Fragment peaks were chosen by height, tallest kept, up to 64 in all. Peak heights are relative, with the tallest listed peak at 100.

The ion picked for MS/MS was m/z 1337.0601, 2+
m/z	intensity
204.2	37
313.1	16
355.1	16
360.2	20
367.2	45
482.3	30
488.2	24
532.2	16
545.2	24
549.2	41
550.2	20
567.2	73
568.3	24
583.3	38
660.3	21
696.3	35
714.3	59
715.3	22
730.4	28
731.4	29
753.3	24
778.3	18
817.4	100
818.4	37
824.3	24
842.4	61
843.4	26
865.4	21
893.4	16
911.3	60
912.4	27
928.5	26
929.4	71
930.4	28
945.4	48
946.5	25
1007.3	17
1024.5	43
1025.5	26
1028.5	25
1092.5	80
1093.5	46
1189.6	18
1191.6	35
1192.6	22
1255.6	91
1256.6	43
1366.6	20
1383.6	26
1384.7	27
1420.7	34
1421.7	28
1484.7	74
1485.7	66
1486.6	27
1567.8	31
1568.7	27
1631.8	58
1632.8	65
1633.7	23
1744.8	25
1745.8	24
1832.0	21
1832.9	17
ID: [Gln->pyro-Glu]-QADGPDM[Oxidation]QSLFTQYFQSM[Oxidation]TDYGK [high, 99%]
PTMs: cyclisation to pyroglutamate on the N-terminus, oxidation on M7 and oxidation on M18 | Chemical formula: C116H165N27O42S2 | Calculated mass: 2672.1047 Da | Precursor mass error: +0.4 ppm | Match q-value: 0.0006
Annotated peaks: 204.2 (y(2)+ +GK); 367.2 (y(3)+ +Y); 482.3 (y(4)+ +D); 583.3 (y(5)+ +T); 730.4 (y(6)+ +M[Oxidation]); 817.4 (y(7)+ +S); 945.4 (y(8)+ +Q); 1092.5 (y(9)+ +F); 1255.6 (y(10)+ +Y); 1383.6 (y(11)+ +Q); 1484.7 (y(12)+ +T); 1631.8 (y(13)+ +F); 1744.8 (y(14)+ +L); 1832.0 (y(15)+ +S); 355.1 (b(4)+); 567.2 (b(6)+ +PD); 714.3 (b(7)+ +M[Oxidation]); 842.4 (b(8)+ +Q); 929.4 (b(9)+ +S); 1189.6 (b(11)+ +LF); 928.5 (y(8)-NH3+); 1366.6 (y(11)-NH3+); 549.2 (b(6)-H2O+); 696.3 (b(7)-H2O+); 824.3 (b(8)-H2O+); 911.3 (b(9)-H2O+); 1024.5 (b(10)-H2O+); 568.3 (b(6)+ isotope); 715.3 (b(7)+ isotope); 818.4 (y(7)+ isotope); 843.4 (b(8)+ isotope); 930.4 (b(9)+ isotope); 946.5 (y(8)+ isotope); 1025.5 (b(10)-H2O+ isotope); 1093.5 (y(9)+ isotope); 1256.6 (y(10)+ isotope); 1384.7 (y(11)+ isotope); 1485.7 (y(12)+ isotope); 1632.8 (y(13)+ isotope); 1745.8 (y(14)+ isotope); 1832.9 (y(15)+ isotope)

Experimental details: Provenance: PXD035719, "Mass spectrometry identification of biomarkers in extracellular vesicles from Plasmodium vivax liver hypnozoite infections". The peptides result from digestion with trypsin. The mass spectrometer used was Orbitrap Fusion Lumos, with HCD as the fragmentation method. Low-resolution MS/MS; allow 0.5 m/z on fragment masses.